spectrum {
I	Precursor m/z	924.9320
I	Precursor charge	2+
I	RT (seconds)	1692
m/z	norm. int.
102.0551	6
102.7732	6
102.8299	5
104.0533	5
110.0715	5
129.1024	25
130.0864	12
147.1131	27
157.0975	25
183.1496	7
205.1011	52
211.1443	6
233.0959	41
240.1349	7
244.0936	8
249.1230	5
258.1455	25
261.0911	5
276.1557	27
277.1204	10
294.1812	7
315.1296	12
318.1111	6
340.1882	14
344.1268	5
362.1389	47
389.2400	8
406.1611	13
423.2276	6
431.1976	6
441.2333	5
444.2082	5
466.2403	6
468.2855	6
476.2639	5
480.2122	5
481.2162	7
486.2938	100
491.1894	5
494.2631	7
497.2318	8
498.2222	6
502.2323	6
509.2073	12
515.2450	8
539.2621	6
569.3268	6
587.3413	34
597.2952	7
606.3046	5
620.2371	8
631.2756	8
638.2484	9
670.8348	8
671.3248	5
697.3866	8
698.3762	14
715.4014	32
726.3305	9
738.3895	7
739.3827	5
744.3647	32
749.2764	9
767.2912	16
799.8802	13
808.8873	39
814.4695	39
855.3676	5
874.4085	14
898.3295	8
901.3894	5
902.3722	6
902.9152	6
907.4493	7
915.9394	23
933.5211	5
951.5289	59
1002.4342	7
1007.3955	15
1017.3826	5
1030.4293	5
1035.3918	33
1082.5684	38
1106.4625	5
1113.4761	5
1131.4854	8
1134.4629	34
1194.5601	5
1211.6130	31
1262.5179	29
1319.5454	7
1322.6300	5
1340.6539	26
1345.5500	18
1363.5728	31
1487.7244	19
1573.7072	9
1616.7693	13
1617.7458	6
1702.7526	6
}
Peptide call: TMEFEEMHVQTPLEK
Match confidence: 0.99
Chemical formula: C80H125N19O27S2
Monoisotopic mass: 1847.8434 Da
Matched intensity: 80%
Source protein: Uracil phosphoribosyltransferase (upp, Q6LZE9)
Location: 54-68
Species: Methanococcus maripaludis
Observed mass: 1847.849 Da
Order taken from the database: none
Explained peaks: 102.0551 imm E | 104.0533 imm M | 110.0715 imm H | 129.1024 y1-H2O | 130.0864 y1-NH3 | 147.1131 y1 | 183.1496 int PL-CO | 205.1011 a2 | 211.1443 int PL | 233.0959 b2 | 249.1230 int EF-CO | 258.1455 y2-H2O | 261.0911 int ME | 276.1557 y2 | 277.1204 int EF | 340.1882 int PLE | 344.1268 b3-H2O | 362.1389 b3 | 389.2400 y3 | 406.1611 int EFE | 441.2333 int TPLE | 466.2403 int HVQT | 468.2855 y4-H2O | 476.2639 y8 2+ | 481.2162 a4 | 486.2938 y4 | 509.2073 b4 | 569.3268 y5-H2O | 587.3413 y5 | 606.3046 y10 2+ | 620.2371 b5-H2O | 638.2484 b5 | 670.8348 y11 2+ | 697.3866 y6-H2O | 698.3762 y6-NH3 | 715.4014 y6 | 744.3647 y12 2+ | 749.2764 b6-H2O | 767.2912 b6 | 799.8802 y13-H2O 2+ | 808.8873 y13 2+ | 814.4695 y7 | 874.4085 y14 2+ | 898.3295 b7 | 933.5211 y8-H2O | 951.5289 y8 | 1007.3955 a8 | 1017.3826 b8-H2O | 1035.3918 b8 | 1082.5684 y9 | 1106.4625 a9 | 1134.4629 b9 | 1211.6130 y10 | 1262.5179 b10 | 1340.6539 y11 | 1345.5500 b11-H2O | 1363.5728 b11 | 1487.7244 y12 | 1573.7072 b13 | 1616.7693 y13 | 1702.7526 b14

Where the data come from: Organisms in this study: Nitratidesulfovibrio vulgaris str. Hildenborough and Methanococcus maripaludis S2. Recorded for this sample: treatment: monoculture; material: whole cells; medium: CCMA medium, anaerobic, 37 °C; time: stationary phase. The peptides come from proteins digested with trypsin. The instrument was Orbitrap Exploris 480, and the fragmentation method was HCD.